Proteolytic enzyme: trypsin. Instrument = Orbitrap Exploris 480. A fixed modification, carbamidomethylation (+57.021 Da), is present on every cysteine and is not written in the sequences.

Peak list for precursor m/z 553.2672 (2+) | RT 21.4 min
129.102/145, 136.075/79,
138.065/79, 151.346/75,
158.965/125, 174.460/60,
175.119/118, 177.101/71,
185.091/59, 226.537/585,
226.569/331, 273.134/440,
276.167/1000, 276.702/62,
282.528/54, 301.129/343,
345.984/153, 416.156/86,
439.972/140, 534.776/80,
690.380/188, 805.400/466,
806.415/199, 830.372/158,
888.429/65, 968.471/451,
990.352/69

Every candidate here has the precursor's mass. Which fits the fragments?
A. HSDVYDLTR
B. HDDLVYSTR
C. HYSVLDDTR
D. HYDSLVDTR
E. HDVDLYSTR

Result: D, HYDSLVDTR.

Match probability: 99%
Peaks accounted for: [(276.167, "y2"), (805.400, "y7"), (968.471, "y8"), (273.134, "a2"), (301.129, "b2"), (690.380, "y6"), (830.372, "b7"), (175.119, "y1"), (416.156, "b3"), (136.075, "Y immonium")]